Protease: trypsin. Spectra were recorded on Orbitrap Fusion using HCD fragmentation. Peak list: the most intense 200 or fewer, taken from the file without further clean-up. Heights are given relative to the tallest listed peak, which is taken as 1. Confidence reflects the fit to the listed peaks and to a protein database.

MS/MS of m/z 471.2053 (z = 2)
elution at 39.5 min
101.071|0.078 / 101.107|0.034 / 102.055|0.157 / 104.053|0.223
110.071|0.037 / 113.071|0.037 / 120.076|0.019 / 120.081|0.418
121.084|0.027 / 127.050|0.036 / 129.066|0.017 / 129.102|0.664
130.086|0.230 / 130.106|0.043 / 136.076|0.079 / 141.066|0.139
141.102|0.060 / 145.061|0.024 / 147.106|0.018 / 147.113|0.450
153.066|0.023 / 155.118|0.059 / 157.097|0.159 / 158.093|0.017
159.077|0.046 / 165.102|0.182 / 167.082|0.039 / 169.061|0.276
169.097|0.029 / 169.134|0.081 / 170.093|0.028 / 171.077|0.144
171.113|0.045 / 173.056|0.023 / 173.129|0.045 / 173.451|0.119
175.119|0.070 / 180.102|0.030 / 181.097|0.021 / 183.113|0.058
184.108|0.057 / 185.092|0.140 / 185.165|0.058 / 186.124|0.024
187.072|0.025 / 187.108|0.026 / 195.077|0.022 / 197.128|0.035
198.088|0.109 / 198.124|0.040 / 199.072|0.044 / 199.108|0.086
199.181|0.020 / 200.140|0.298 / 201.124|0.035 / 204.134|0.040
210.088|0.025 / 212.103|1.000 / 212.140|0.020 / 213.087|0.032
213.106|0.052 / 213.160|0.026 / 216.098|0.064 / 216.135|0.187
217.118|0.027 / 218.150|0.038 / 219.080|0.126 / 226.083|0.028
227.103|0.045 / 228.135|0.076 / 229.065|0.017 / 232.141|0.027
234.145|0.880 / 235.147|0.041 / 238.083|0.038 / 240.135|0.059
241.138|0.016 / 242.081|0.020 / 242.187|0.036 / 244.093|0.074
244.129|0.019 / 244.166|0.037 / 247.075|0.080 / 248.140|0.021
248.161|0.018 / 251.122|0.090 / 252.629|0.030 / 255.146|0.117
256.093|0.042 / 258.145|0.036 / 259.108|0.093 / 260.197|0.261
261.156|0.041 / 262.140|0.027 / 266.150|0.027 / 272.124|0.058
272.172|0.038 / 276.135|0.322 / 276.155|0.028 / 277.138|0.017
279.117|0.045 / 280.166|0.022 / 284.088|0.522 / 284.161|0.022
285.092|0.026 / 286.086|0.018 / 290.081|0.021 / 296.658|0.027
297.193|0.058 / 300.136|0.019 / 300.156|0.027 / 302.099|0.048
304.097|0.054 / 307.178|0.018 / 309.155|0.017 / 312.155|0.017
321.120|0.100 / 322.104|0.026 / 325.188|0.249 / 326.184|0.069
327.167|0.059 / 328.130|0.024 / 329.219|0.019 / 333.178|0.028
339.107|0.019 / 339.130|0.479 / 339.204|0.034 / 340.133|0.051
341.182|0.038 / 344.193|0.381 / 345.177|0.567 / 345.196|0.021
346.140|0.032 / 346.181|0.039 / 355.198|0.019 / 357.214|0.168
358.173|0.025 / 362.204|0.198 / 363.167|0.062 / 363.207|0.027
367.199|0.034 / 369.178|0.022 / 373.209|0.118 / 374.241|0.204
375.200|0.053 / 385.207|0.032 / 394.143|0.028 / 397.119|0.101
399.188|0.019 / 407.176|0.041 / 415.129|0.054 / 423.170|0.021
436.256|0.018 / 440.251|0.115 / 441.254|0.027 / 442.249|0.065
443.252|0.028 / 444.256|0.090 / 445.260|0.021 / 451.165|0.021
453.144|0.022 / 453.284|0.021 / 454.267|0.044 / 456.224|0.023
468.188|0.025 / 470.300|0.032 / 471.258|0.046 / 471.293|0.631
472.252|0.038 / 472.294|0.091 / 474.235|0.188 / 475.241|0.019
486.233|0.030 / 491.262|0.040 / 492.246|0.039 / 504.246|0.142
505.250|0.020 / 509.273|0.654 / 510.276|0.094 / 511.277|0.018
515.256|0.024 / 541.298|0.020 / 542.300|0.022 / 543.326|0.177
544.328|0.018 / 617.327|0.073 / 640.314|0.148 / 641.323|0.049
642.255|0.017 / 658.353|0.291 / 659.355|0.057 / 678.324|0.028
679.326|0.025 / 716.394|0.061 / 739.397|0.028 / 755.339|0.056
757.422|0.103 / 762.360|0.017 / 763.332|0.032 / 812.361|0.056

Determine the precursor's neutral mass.
940.396 Da, from (m/z − 1.00728) × 2.

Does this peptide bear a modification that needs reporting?
No modification to report.

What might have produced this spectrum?
#1 EGDMFQSK, 0.99

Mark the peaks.
101.071  Imm-Q
101.107  Imm-K
102.055  a1
104.053  Imm-M
120.081  Imm-F
121.084  Imm-F+i
129.102  y1-18
130.086  y1-17
130.106  y1-18+i
147.113  y1
159.077  a2
169.061  b2-18
187.072  b2
216.135  y2-18
217.118  y2-17
234.145  y2
235.147  y2+i
284.088  b3-18
285.092  b3-18+i
302.099  b3
304.097  int(GDM)
344.193  y3-18
345.177  y3-17
345.196  y3-18+i
346.181  y3-17+i
362.204  y3
363.167  int(FQS)
363.207  y3+i
394.143  int(DMF)
407.176  int(MFQ)
415.129  b4-18
451.165  int(GDMF)
491.262  y4-18
492.246  y4-17
509.273  y4
510.276  y4+i
511.277  y4+2i
640.314  y5
641.323  y5+i
755.339  y6
812.361  y7